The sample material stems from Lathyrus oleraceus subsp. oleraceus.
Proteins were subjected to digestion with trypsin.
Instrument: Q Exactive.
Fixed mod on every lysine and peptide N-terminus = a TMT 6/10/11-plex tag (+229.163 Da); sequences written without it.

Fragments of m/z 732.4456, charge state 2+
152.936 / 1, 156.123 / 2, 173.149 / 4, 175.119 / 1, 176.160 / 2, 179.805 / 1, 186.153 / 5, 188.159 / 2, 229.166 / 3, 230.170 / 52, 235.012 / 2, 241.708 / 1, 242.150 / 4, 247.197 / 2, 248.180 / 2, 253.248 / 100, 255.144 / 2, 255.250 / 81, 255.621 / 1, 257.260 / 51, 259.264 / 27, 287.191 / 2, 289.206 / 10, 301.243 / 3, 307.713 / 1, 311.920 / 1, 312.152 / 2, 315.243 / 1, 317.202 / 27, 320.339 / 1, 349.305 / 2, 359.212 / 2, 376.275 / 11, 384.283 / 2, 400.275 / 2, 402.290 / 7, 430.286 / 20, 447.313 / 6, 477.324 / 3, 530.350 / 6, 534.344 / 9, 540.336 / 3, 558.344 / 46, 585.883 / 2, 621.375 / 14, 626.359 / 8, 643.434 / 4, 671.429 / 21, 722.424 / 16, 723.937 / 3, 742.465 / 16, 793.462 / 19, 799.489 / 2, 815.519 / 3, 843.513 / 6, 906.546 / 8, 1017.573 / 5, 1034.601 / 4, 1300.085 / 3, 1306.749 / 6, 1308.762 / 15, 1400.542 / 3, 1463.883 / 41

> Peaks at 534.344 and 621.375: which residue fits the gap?
The step is 87.031; serine (S) has residue mass 87.032 and matches it.

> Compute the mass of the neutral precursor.
From (m/z − 1.00728) × 2 we get 1462.877 Da.

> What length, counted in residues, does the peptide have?
Residue count: 10.

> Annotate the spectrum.
230.170 -> cleaved tag; 289.206 -> a1; 317.202 -> b1; 376.275 -> y1; 402.290 -> a2; 430.286 -> b2; 477.324 -> y2; 530.350 -> a3; 534.344 -> y3; 540.336 -> b3-H2O; 558.344 -> b3; 621.375 -> y4; 643.434 -> a4; 671.429 -> b4; 722.424 -> y5; 723.937 -> parent-NH3^2+; 742.465 -> b5; 793.462 -> y6; 815.519 -> a6; 843.513 -> b6; 906.546 -> y7; 1017.573 -> y8-NH3; 1034.601 -> y8; 1463.883 -> parent

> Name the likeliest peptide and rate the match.
SLQLATSGTK [near certain, 99%]

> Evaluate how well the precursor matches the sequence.
The computed m/z is 732.4453; the error is therefore +0.4 ppm.

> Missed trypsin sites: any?
No missed sites.